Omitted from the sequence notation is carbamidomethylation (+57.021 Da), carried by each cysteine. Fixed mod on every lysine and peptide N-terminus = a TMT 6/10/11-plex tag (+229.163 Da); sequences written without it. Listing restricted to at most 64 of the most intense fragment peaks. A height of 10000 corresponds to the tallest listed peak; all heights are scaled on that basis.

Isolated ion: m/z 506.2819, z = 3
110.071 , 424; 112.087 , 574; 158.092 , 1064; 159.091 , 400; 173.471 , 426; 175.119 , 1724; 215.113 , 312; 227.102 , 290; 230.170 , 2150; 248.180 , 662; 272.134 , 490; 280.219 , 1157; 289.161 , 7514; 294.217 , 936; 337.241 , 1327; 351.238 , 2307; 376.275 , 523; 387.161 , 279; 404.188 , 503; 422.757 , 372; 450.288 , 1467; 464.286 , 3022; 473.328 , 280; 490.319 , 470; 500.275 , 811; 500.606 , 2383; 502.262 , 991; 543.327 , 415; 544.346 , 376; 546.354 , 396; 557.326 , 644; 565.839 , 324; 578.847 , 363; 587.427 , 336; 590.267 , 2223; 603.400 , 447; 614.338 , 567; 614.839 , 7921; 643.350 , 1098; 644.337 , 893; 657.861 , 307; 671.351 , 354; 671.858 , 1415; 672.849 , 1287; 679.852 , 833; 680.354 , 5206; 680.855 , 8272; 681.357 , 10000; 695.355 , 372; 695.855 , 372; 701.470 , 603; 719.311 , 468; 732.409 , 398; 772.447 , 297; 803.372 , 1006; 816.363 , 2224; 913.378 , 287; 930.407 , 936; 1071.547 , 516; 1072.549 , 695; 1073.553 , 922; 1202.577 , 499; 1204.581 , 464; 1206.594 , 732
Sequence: KNPEWDGGR
Estimated confidence: 99%
Could also be: none
Modifications: only the fixed ones; Monoisotopic mass: 1515.8200 Da; Precursor error: +2.6 ppm; Bonds covered: 8 of 8; Protein: 26S proteasome regulatory subunit RPN1 (CTHT_0033320, G0S5K9); Residues: 894-902; Observed mass: 1515.824 Da
Fragment annotation:
- 112.09: immonium R-NH3
- 158.09: y1-NH3
- 159.09: immonium W
- 175.12: y1
- 215.11: y2-NH3
- 227.10: PE internal
- 230.17: intact tag
- 272.13: y3-NH3
- 289.16: y3
- 294.22: b1++
- 351.24: b2++
- 387.16: y4-NH3
- 404.19: y4
- 464.29: b4++
- 500.28: prec-H2O+++
- 500.61: prec-NH3+++
- 557.33: b5++
- 587.43: b1
- 590.27: y5
- 614.84: b6++
- 643.35: b7++
- 671.86: b8++
- 701.47: b2
- 719.31: y6
- 816.36: y7
- 913.38: y8-NH3
- 930.41: y8

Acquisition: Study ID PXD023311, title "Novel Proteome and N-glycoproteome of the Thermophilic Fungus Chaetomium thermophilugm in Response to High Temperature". The specimen is from Thermochaetoides thermophila. Proteins were cut into peptides with trypsin. Acquired on Q Exactive Plus with HCD.